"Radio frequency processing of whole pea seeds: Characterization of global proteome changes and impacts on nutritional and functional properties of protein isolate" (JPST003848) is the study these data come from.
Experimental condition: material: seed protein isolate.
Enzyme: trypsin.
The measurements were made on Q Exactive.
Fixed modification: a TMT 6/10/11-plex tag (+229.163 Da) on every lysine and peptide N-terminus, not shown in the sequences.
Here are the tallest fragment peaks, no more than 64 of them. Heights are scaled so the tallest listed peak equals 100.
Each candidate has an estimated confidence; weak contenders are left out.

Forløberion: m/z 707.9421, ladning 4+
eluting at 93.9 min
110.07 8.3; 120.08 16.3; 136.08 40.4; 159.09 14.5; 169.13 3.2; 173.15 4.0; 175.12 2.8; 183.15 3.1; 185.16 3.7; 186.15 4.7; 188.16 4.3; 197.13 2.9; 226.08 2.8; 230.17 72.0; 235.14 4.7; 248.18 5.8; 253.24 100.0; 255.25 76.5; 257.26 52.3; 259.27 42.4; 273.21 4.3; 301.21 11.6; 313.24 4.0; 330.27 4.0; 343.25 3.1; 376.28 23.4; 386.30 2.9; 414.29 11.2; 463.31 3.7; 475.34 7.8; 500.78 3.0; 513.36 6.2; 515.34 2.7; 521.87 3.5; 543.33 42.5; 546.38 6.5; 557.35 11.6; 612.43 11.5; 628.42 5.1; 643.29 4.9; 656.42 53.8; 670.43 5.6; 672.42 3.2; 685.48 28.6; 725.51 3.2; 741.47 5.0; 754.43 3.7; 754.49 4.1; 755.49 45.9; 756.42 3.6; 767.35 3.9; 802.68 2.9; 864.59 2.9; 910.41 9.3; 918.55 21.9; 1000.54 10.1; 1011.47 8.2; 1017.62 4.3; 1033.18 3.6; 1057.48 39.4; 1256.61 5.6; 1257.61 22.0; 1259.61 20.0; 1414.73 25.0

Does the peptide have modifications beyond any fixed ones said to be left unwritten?
No reportable modification.

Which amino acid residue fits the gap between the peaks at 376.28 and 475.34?
With a residue mass of 99.07, valine (V) matches the gap of 99.06.

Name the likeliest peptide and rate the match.
#1 ALELVYVLVNETNVKPLVK, probability 99%

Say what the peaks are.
{"376.28": "y1", "475.34": "y2", "685.48": "y4", "521.87": "y5++", "628.42": "y7++", "301.21": "b1", "414.29": "b2", "543.33": "b3", "656.42": "b4", "755.49": "b5", "918.55": "b6", "1017.62": "b7", "513.36": "y5-NH3++", "670.43": "y8-NH3++", "273.21": "a1", "386.30": "a2", "515.34": "a3", "672.42": "int(TNVK)", "136.08": "immonium Y", "230.17": "tag ion"}

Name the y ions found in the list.
y1, y2, y4, y5 and y7.

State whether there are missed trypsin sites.
Count: 0.